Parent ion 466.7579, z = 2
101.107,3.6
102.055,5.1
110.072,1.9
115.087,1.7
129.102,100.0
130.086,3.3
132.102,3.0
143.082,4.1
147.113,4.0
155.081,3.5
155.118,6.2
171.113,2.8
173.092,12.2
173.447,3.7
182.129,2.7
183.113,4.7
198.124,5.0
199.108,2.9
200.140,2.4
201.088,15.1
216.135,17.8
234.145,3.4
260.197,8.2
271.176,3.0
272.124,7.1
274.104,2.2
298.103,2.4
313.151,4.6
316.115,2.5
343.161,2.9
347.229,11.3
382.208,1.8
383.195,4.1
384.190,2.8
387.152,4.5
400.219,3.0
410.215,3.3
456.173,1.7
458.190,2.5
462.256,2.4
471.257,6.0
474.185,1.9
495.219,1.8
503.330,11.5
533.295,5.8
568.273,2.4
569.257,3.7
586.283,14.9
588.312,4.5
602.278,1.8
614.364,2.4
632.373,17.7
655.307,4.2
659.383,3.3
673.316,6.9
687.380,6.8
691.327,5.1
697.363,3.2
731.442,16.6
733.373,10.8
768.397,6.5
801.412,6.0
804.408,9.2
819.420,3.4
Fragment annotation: {"132.102": "y(1)", "260.197": "y(2)", "347.229": "y(3)", "462.256": "y(4)", "533.295": "y(5)", "733.373": "y(7)", "804.408": "y(8)", "200.140": "b(2)", "271.176": "b(3)", "400.219": "b(4)", "471.257": "b(5)", "586.283": "b(6)", "673.316": "b(7)", "801.412": "b(8)", "182.129": "b(2)-H2O", "183.113": "b(2)-NH3", "382.208": "b(4)-H2O", "383.195": "b(4)-NH3", "568.273": "b(6)-H2O", "569.257": "b(6)-NH3", "655.307": "b(7)-H2O", "101.107": "a(1)", "272.124": "AAE internal", "274.104": "ADS internal", "298.103": "EAD-H2O internal", "316.115": "EAD internal", "343.161": "AAEA internal", "387.152": "AEAD internal", "102.055": "imm E"}
Sequence: KAAEADSKL 99%
Formula: C39H69N11O15; Theoretical neutral mass: 931.4975 Da; Precursor error: +4.1 ppm; Matched intensity: 34%; Cleavages seen: 8 of 8; Measured neutral mass: 931.501 Da; Order not shown by the fragments: none

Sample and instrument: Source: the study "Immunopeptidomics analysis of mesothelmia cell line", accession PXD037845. Sample source (organism): Homo sapiens. Peptides analyzed as is, no protease digest. Spectra were acquired on Orbitrap Fusion.